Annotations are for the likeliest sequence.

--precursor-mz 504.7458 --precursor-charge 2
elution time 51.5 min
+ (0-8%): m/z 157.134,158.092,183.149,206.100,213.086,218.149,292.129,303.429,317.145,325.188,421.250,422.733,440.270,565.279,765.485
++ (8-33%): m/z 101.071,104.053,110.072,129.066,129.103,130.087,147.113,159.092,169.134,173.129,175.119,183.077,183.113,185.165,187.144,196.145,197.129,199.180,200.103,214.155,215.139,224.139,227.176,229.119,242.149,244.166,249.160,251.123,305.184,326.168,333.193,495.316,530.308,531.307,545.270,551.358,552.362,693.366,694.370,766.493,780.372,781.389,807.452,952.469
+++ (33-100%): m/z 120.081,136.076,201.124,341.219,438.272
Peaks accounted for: 147.113 y1 +K, 333.193 y2 +W, 565.279 y4 +TM, 780.372 y6 +SQ, 229.119 b2 +DL, 129.103 y1-H2O, 130.087 y1-NH3, 201.124 a2, 317.145 SQT internal, 101.071 Imm-Q, 104.053 Imm-M, 159.092 Imm-W
Candidate: DLSQTMWK
Match confidence: good
Not ruled out: none found
PTMs: none; Molecular formula: C44H69N11O14S; Precursor error: +2.4 ppm; Share of listed intensity explained: 26%; Backbone bonds with an ion: 4 of 7; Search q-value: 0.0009; From protein: Unconventional myosin-Ia (Myo1a, O88329); Protein's organism: Mus musculus; Order taken from the database: D1-L2, S3-Q4, T5-M6

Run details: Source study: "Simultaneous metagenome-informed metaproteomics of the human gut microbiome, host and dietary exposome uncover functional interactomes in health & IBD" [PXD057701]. Organisms in this study: Homo sapiens and Mus musculus. Digestion was done with trypsin. Dissociation method: HCD.